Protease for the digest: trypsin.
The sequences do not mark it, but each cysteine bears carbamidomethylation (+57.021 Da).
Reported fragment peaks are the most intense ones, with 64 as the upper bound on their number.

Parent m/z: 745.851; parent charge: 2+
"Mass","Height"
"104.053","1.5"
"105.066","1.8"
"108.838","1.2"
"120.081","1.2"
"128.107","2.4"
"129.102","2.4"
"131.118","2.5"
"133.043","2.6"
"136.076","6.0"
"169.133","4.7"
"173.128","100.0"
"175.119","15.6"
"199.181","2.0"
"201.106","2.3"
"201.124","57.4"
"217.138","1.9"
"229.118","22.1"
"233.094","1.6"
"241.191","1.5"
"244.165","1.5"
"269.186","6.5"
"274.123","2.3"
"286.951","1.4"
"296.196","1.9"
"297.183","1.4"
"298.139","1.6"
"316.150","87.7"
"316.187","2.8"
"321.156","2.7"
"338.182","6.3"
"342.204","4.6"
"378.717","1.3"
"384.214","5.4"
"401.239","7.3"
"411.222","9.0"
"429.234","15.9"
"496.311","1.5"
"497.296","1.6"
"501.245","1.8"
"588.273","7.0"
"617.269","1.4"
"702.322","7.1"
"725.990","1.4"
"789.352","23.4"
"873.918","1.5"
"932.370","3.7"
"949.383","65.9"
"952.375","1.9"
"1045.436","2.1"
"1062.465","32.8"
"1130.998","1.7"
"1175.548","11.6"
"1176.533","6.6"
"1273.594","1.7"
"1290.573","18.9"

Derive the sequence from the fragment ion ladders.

A neutral mass of 1489.687 Da follows from the precursor at m/z 745.851 with charge 2+.

The y ions, taken from the C-terminus, build up from water plus a proton (19.018):
y1 175.119: +156.101 = R
y2 338.182: +163.063 = Y
y3 501.245: +163.063 = Y
y4 588.273: +87.028 = S
y5 702.322: +114.049 = N
y6 789.352: +87.030 = S
y7 949.383: +160.031 = C(+57.02)
y8 1062.465: +113.082 = L/I
y9 1175.548: +113.083 = L/I
y10 1290.573: +115.025 = D
Interval from the last y ion to the full peptide (MH+): 200.12 = a gap consistent with L/I + S, or T + V

b series read N-terminus first; origin at a proton (1.007):
b2 201.124: +200.117 = a gap consistent with L/I + S, or T + V
b3 316.150: +115.026 = D
b4 429.234: +113.084 = L/I

Result: {200.117}DLLCSNSYYR, incomplete where a mass is shown. L is written for L/I.

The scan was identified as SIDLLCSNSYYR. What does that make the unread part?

SI accounts for the 200.117 gap (calc. 200.116).
Whole peptide: calculated 1489.687 Da, measured 1489.687.

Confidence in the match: secure, 99%
Peak labels:
immonium C(cam): 133.043
immonium Y: 136.076
a2: 173.128
y1: 175.119
b2: 201.124
internal ID: 229.118
internal LC: 274.123
b3-H2O: 298.139
b3: 316.150
y2-NH3: 321.156
y2: 338.182
internal IDL: 342.204
a4: 401.239
b4-H2O: 411.222
b4: 429.234
y3: 501.245
y4: 588.273
y5: 702.322
y6: 789.352
y7: 949.383
y8-NH3: 1045.436
y8: 1062.465
y9: 1175.548
y10: 1290.573